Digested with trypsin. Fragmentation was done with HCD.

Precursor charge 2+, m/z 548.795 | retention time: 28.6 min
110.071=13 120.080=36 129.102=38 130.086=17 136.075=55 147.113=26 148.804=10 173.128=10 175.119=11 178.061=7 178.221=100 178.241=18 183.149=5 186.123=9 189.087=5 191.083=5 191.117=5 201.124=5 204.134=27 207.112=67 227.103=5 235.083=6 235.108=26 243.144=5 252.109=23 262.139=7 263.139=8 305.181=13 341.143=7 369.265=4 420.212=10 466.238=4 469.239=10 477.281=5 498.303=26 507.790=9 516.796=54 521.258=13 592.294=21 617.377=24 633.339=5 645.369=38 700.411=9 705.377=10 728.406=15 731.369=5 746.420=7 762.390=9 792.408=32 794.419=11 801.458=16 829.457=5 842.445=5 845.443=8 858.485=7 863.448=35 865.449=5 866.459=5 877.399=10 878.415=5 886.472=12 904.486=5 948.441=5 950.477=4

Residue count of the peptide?
Number of residues: 9.

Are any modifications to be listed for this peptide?
Yes, report oxidation on M6.

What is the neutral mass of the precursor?
Subtract 1.00728 from the m/z and multiply the result by 2: 1095.575 Da.

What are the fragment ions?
[(147.113, "y1 +K"), (204.134, "y2 +G"), (305.181, "y3 +T"), (498.303, "b4"), (645.369, "b5 +F"), (792.408, "b6 +M[Oxidation]"), (950.477, "b8 +TG"), (129.102, "y1-H2O"), (130.086, "y1-NH3"), (186.123, "y2-H2O"), (728.406, "b6-CH4SO"), (829.457, "b7-CH4SO"), (886.472, "b8-CH4SO"), (617.377, "a5"), (516.796, "p-CH4SO^2+"), (120.080, "imm F")]

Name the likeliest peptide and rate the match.
RLVEFM[Oxidation]TGK (0.99)

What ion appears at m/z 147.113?
Peak m/z 147.113 -> y1: the last residue (K), charge 1+.